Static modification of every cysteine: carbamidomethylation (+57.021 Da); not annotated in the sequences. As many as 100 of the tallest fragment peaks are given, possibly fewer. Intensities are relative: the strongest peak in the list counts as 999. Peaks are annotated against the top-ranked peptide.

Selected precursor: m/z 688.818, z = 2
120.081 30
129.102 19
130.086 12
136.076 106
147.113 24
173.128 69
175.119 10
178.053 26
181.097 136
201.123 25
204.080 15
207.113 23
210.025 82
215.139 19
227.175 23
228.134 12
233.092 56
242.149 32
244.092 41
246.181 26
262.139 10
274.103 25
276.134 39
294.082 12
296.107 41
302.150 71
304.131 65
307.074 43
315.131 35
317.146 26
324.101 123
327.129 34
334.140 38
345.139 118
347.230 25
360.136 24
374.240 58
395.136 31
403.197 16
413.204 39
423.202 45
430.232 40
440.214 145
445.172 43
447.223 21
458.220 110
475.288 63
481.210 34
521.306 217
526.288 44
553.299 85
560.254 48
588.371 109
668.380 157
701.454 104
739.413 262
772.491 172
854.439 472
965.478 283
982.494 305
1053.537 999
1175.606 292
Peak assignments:
y1 +K 147.113
y2 +V 246.181
y3 +Q 374.240
y4 +F 521.306
y5 +F 668.380
y6 +A 739.413
y7 +D 854.439
y8 +Q 982.494
y9 +A 1053.537
b2 +YC 324.101
b3 +A 395.136
y1-H2O 129.102
y1-NH3 130.086
y8-NH3 965.478
a2 296.107
int(QV) 228.134
int(QD) 244.092
int(FQ) 276.134
int(AQD) 315.131
int(DAF) 334.140
int(CAQ) 360.136
int(FFQ) 423.202
int(DAFF) 481.210
Imm-F 120.081
Imm-Y 136.076
Potential peptides:
1. YCAQDAFFQVK - confident, 99%
Molecular formula: C63H89N15O18S; Calculated mass: 1375.6231 Da; Matched intensity: 60%

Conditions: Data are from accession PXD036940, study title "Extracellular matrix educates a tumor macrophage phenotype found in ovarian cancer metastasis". The specimen is from Homo sapiens. Sample conditions: clinical group: ovarian cancer metastasis; extract: ECM enrichment, urea solubilization, trypsin digest. Digest: trypsin. Measured on Q Exactive.